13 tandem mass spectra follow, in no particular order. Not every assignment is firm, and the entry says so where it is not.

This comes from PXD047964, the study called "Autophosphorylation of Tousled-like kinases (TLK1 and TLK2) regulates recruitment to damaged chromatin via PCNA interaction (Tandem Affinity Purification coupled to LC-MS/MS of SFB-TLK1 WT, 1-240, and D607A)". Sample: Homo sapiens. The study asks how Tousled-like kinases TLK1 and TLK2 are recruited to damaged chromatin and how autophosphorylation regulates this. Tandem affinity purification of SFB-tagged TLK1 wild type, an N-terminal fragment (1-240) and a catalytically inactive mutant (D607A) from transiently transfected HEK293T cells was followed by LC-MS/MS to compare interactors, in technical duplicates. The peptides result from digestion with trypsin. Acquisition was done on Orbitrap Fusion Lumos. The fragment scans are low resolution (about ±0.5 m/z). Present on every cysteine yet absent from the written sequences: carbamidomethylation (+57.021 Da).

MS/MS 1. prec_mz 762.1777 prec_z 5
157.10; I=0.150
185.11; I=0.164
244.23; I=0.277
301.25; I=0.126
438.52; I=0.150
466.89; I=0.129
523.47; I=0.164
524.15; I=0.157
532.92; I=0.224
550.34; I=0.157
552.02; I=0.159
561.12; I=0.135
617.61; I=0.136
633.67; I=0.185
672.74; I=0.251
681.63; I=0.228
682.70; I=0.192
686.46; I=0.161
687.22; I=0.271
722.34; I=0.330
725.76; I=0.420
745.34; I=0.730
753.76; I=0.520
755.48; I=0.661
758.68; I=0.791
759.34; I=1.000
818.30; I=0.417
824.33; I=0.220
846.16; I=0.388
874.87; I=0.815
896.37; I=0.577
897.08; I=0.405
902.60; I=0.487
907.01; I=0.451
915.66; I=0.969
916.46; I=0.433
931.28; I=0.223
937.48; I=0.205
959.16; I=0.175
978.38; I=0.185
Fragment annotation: 681.63 y12++ | 745.34 y13++ +Q | 185.11 b2+ +PS | 896.37 b10+ | 617.61 b13++ +HTV | 157.10 a2+ or b3++ | 758.68 p-H2O^5
Best candidate: PSKPGASAISHTVSTPELANMQLQGSHNYSTAHM[Oxidation]LK (favoured); or PSKPGASAISHTVSTPELANM[Oxidation]QLQGSHNYSTAHMLK (outside chance)
The fragments leave the site open.

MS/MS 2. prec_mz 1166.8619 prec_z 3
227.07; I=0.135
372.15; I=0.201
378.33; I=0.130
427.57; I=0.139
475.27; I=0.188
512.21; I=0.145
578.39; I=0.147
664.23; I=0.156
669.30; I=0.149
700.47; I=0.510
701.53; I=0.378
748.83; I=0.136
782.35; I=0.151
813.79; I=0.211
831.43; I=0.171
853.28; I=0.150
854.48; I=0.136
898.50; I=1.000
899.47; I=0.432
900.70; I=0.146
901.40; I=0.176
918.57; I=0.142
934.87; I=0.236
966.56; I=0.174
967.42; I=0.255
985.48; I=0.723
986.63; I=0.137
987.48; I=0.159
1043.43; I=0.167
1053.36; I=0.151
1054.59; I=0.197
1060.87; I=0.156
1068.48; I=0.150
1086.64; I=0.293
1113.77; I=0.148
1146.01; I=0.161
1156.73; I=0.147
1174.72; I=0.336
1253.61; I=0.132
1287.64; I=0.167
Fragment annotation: 475.27 y4+ | 985.48 y9-NH3+ | 1068.48 y21-H2O++ | 986.63 y9-NH3+ iso1
Best candidate: AVCPAGGEAGLGGCSSSTNGSSGGCEQELGLDLSKK as its M+1 isotope (uncertain); or ILCPASM[Oxidation]EATEHCGRCDFNFTSHICTVIR (outside chance)
The fragments do not clearly separate these candidates.

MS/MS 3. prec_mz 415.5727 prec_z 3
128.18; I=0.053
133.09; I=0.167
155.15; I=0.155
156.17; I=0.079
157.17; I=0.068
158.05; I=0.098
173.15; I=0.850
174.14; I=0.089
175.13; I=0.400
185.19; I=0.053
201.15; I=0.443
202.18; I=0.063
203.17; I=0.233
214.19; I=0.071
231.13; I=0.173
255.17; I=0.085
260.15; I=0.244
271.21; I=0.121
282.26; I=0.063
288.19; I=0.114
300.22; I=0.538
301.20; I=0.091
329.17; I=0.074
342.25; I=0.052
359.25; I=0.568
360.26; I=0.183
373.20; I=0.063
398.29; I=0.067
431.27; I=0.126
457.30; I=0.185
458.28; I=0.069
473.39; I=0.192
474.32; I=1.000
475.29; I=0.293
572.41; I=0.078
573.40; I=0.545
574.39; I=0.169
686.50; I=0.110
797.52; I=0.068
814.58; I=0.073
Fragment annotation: 175.13 y1+ +R | 288.19 y2+ +L | 359.25 y3+ +A | 474.32 y4+ +N[Deamidated] | 573.40 y5+ +V | 686.50 y6+ +I | 814.58 y7+ +Q | 473.39 y8++ +M | 201.15 b2+ +SI | 300.22 b3+ +V | 431.27 b4+ +M | 158.05 y1-NH3+ | 342.25 y3-NH3+ | 457.30 y4-NH3+ | 797.52 y7-NH3+ | 282.26 b3-H2O+ | 173.15 a2+ | 271.21 y2-NH3+ or b5-H2O++ | 360.26 y3+ iso1 | 458.28 y4-NH3+ iso1 | 475.29 y4+ iso1 | 574.39 y5+ iso1
Best candidate: SIVMQIVN[Deamidated]ALR (secure)

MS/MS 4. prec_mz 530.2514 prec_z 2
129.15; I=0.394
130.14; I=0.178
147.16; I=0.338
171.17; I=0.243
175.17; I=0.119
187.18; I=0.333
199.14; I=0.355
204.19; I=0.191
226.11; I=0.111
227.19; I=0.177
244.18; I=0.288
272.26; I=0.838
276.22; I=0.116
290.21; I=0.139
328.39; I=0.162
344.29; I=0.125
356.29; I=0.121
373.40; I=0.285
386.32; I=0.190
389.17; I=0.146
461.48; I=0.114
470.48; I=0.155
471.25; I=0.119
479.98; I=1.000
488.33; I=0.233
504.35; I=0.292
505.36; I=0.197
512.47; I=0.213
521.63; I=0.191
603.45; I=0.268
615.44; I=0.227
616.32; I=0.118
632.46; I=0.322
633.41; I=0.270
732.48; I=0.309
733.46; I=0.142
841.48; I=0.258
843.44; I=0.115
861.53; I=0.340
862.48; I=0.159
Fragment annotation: 147.16 y1+ +K | 204.19 y2+ +G | 488.33 y5+ +GNL | 603.45 y6+ +N[Deamidated] | 732.48 y7+ +E | 861.53 y8+ +E | 479.98 y9++ +P | 199.14 b2+ +TP | 129.15 y1-H2O+ | 187.18 y2-NH3+ | 843.44 y8-H2O+ | 171.17 a2+ | 733.46 y7+ iso1 | 862.48 y8+ iso1
Best candidate: TPEEN[Deamidated]GNLGK (secure)

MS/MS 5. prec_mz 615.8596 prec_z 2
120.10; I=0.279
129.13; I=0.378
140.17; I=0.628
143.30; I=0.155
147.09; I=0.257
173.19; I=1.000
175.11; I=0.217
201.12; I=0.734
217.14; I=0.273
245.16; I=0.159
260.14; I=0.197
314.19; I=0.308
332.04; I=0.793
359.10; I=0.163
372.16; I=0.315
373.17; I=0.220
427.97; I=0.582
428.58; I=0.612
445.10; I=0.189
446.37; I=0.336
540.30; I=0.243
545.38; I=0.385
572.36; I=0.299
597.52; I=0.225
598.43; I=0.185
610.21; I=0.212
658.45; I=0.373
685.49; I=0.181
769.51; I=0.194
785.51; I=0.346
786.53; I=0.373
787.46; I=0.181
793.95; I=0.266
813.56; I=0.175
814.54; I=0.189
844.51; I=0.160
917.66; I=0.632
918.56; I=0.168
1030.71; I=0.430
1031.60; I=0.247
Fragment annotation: 147.09 y1+ +K | 260.14 y2+ +L | 446.37 y4+ +N[Deamidated]A | 545.38 y5+ +V | 658.45 y6+ +I | 786.53 y7+ +Q | 917.66 y8+ +M | 1030.71 y9+ +I | 572.36 y10++ +I | 201.12 b2+ +SI | 314.19 b3+ +I | 445.10 b4+ +M | 785.51 b7+ +QIV | 129.13 y1-H2O+ | 769.51 y7-NH3+ | 173.19 a2+ | 787.46 y7+ iso1 | 918.56 y8+ iso1 | 1031.60 y9+ iso1
Best candidate: SIIMQIVN[Deamidated]ALK (probable)

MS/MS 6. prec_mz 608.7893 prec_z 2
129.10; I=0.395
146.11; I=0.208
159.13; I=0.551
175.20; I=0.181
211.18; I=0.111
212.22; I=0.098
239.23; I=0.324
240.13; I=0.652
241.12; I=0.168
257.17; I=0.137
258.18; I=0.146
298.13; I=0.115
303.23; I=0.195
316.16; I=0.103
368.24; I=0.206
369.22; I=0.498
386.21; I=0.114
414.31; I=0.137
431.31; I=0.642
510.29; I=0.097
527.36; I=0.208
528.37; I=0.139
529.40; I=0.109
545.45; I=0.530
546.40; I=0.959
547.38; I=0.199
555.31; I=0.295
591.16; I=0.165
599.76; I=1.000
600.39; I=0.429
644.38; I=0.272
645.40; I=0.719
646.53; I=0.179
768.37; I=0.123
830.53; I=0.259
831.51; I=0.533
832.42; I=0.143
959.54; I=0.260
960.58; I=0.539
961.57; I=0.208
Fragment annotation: 175.20 y1+ +R | 303.23 y2+ +Q | 431.31 y3+ +Q | 546.40 y4+ +N[Deamidated] | 645.40 y5+ +V | 831.51 y6+ +W | 960.58 y7+ +E | 257.17 b2+ +QQ | 386.21 b3+ +E | 414.31 y3-NH3+ | 239.23 b2-H2O+ | 240.13 b2-NH3+ | 368.24 b3-H2O+ | 369.22 b3-NH3+ | 555.31 b4-NH3+ | 768.37 b6-H2O+ | 599.76 p-H2O++ | 159.13 immonium W | 547.38 y4+ iso1 | 646.53 y5+ iso1 | 832.42 y6+ iso1 | 961.57 y7+ iso1
Best candidate: QQEWVN[Deamidated]QQR (secure)

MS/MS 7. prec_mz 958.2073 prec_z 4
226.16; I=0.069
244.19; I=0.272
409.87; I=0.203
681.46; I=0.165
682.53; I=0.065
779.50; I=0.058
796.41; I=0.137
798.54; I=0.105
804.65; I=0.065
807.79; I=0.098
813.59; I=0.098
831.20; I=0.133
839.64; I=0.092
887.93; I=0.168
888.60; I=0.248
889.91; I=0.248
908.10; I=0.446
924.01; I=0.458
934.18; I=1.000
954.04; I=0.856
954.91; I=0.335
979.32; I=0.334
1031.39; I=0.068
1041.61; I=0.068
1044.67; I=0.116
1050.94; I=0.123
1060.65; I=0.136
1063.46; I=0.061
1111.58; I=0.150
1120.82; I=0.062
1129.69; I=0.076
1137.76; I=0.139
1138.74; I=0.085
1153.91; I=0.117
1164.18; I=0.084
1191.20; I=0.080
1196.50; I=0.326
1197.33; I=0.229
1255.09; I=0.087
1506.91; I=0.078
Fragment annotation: 244.19 y2+ +PK | 681.46 y6+ | 409.87 y7++ +H | 1137.76 y10+ +FGD | 796.41 y15++ | 839.64 y16++ +S | 1031.39 y29+++ | 1060.65 y30+++ +S | 1063.46 b10+ | 779.50 b22+++ | 226.16 y2-H2O+ | 924.01 y27-H3PO4+++ | 979.32 b19-H3PO4++ | 682.53 y6+ iso1 | 1138.74 y10+ iso1
Best candidate: SPQNSHSHSTPSSSVRPNS[Phospho]PSPTALAFGDHPIVQPK as its M+1 isotope (outside chance); or S[Phospho]PQNSHSHSTPSSSVRPNSPSPTALAFGDHPIVQPK as its M+1 isotope (outside chance); or SPQNSHSHSTPS[Phospho]SSVRPNSPSPTALAFGDHPIVQPK as its M+1 isotope (outside chance); or SPQNSHSHST[Phospho]PSSSVRPNSPSPTALAFGDHPIVQPK as its M+1 isotope (outside chance)
The fragments leave the site open.

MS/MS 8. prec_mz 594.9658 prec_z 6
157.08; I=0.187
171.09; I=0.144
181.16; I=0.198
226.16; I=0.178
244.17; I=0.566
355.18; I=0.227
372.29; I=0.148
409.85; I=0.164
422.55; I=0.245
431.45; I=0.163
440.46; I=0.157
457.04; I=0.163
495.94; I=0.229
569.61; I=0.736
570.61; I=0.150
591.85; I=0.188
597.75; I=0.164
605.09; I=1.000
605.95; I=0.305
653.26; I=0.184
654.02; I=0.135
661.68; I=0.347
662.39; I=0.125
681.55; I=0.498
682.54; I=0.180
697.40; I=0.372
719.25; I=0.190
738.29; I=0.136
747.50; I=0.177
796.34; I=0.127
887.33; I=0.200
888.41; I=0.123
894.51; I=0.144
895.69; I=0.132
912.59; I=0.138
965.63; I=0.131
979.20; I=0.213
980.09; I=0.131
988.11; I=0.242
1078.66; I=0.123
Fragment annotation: 244.17 y2+ +PK | 372.29 y3+ +Q | 681.55 y6+ +PIV | 409.85 y7++ +H | 495.94 y9++ +GD | 569.61 y10++ +F | 605.09 y11++ +A | 661.68 y12++ +L | 440.46 b8++ | 597.75 b17+++ | 988.11 b19++ +PS | 355.18 y3-NH3+ | 979.20 b19-H2O++ | 226.16 y2-H2O+ or b2-NH3+ | 682.54 y6+ iso1
Best candidate: QNSHSHSTPSSSVRPNSPSPTALAFGDHPIVQPK (probable)

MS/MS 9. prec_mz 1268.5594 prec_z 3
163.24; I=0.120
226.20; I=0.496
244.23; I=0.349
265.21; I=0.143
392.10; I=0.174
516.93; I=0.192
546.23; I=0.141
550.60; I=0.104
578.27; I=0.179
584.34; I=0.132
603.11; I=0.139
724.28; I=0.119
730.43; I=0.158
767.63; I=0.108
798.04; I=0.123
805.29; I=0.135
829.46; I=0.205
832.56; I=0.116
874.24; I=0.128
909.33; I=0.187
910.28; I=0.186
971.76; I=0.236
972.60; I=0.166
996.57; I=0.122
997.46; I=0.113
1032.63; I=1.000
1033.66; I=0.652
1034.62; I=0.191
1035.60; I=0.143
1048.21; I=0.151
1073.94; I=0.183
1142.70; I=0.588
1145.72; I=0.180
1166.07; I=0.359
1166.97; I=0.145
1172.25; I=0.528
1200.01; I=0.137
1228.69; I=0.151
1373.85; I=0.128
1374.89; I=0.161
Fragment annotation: 1032.63 y9+ | 516.93 y9++ | 1145.72 y10+ +L | 829.46 y13++ +YWY | 996.57 b9+ | 1033.66 y9+ iso1
Best candidate: IMDDDSYGVDGM[Oxidation]DLTSQGAGTYWYLPPECFVVGK as its M+1 isotope (outside chance); or IM[Oxidation]DDDSYGVDGMDLTSQGAGTYWYLPPECFVVGK as its M+1 isotope (outside chance)
The fragments leave the site open.

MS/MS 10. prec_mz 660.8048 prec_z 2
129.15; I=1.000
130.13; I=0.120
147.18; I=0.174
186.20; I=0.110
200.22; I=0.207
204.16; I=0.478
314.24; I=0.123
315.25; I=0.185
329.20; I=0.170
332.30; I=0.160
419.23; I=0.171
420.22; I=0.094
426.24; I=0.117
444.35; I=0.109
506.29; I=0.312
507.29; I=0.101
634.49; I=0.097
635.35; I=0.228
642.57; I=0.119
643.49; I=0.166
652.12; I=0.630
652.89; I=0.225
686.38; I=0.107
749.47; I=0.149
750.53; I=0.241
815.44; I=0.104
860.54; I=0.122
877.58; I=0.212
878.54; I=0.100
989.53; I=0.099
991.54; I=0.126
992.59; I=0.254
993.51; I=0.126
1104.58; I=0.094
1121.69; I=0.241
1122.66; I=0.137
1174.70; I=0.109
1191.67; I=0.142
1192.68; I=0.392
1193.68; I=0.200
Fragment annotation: 147.18 y1+ +K | 204.16 y2+ +G | 332.30 y3+ +Q | 419.23 y4+ +S | 506.29 y5+ +S | 635.35 y6+ +E | 749.47 y7+ +N | 877.58 y8+ +Q | 992.59 y9+ +N[Deamidated] | 1121.69 y10+ +E | 1192.68 y11+ +A | 200.22 b2+ +KA | 329.20 b3+ +E | 444.35 b4+ +N[Deamidated] | 686.38 b6+ +QN | 815.44 b7+ +E | 989.53 b9+ +SS | 1174.70 b11+ +QG | 129.15 y1-H2O+ | 186.20 y2-H2O+ | 314.24 y3-H2O+ | 315.25 y3-NH3+ | 860.54 y8-NH3+ | 1104.58 y10-NH3+ | 426.24 b4-H2O+ | 652.12 p-H2O++ | 507.29 y5+ iso1 | 878.54 y8+ iso1 | 993.51 y9+ iso1 | 1122.66 y10+ iso1 | 1193.68 y11+ iso1
Best candidate: KAEN[Deamidated]QNESSQGK (favoured); or KAENQN[Deamidated]ESSQGK (outside chance)
The fragments leave the site open.

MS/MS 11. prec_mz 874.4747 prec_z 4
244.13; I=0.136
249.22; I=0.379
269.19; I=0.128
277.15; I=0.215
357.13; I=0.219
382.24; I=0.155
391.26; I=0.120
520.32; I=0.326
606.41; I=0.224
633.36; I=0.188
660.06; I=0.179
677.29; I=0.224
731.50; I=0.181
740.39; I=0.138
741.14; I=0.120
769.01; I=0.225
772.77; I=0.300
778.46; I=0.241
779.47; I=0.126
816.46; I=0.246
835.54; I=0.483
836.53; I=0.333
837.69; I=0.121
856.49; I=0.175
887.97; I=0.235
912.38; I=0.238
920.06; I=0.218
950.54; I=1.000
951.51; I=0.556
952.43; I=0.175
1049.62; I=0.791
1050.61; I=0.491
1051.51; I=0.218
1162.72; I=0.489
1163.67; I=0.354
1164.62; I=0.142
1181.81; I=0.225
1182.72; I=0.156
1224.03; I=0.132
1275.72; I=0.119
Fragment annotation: 606.41 y5+ | 677.29 y6+ +A | 778.46 y7+ +T | 835.54 y8+ +G | 950.54 y9+ +D | 1049.62 y10+ +V | 1162.72 y11+ +L | 1275.72 y12+ +L | 277.15 b2+ +YL | 391.26 b3+ +N | 520.32 b4+ +E | 633.36 b5+ +I | 1181.81 b10+ | 660.06 b11++ +H | 249.22 a2+ | 779.47 y7+ iso1 | 836.53 y8+ iso1 | 951.51 y9+ iso1 | 1050.61 y10+ iso1 | 1163.67 y11+ iso1 | 1182.72 b10+ iso1
Best candidate: YLNEIKPPIIHYDLKPGNILLVDGTACGEIK as its M+1 isotope (secure)

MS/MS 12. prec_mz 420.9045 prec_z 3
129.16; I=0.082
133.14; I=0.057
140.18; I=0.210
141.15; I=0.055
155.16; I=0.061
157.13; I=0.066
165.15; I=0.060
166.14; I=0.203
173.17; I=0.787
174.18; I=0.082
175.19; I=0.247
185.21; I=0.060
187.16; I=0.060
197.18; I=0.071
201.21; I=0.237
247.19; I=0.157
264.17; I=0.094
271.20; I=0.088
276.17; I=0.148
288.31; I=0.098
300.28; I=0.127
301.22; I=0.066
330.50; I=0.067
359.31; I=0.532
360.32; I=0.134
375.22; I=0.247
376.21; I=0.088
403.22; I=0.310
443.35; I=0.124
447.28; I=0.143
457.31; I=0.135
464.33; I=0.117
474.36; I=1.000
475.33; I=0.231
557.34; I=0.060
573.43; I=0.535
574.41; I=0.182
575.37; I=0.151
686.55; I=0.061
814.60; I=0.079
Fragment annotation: 175.19 y1+ +R | 288.31 y2+ +L | 359.31 y3+ +A | 474.36 y4+ +N[Deamidated] | 573.43 y5+ +V | 686.55 y6+ +I | 814.60 y7+ +Q | 201.21 b2+ +SI | 300.28 b3+ +V | 447.28 b4+ +M[Oxidation] | 157.13 y1-H2O+ | 271.20 y2-NH3+ | 457.31 y4-NH3+ | 557.34 b5-H2O+ | 173.17 a2+ | 360.32 y3+ iso1 | 475.33 y4+ iso1 | 574.41 y5+ iso1
Best candidate: SIVM[Oxidation]QIVN[Deamidated]ALR (secure)

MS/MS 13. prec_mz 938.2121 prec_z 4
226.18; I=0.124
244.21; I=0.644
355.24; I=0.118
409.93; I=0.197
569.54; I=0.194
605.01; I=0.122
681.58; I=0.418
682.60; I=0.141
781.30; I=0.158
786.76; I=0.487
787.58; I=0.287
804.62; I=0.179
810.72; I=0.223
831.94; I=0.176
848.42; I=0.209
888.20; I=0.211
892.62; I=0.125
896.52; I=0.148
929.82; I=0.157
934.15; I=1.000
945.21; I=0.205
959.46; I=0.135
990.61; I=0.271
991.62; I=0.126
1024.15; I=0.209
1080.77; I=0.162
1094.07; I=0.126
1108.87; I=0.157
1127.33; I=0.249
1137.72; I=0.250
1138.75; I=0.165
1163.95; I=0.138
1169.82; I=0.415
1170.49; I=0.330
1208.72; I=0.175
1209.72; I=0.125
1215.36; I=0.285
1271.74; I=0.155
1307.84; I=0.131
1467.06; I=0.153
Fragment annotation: 244.21 y2+ +PK | 681.58 y6+ | 409.93 y7++ +H | 990.61 y9+ +GD | 1137.72 y10+ +F | 569.54 y10++ | 1208.72 y11+ +A | 605.01 y11++ | 896.52 y26+++ | 945.21 b18++ | 1080.77 b21++ +SPS | 786.76 b23+++ +PT | 1215.36 b24++ +A | 810.72 b24+++ | 1271.74 b25++ +L | 1467.06 b29++ | 1024.15 b30+++ +H | 1094.07 b32+++ +PI | 1127.33 b33+++ +V | 1169.82 b34+++ +Q | 226.18 y2-H2O+ | 355.24 y3-NH3+ | 1170.49 b23-H2O++ | 848.42 a8+ or b25+++ | 888.20 b17++ or y17++ | 934.15 p-H2O++++ | 682.60 y6+ iso1 | 991.62 y9+ iso1 | 1138.75 y10+ iso1 | 1209.72 y11+ iso1
Best candidate: SPQN[Deamidated]SHSHSTPSSSVRPNSPSPTALAFGDHPIVQPK (uncertain); or SPQNSHSHSTPSSSVRPN[Deamidated]SPSPTALAFGDHPIVQPK (uncertain); or SPQ[Deamidated]NSHSHSTPSSSVRPNSPSPTALAFGDHPIVQPK (outside chance)
The fragments leave the site open.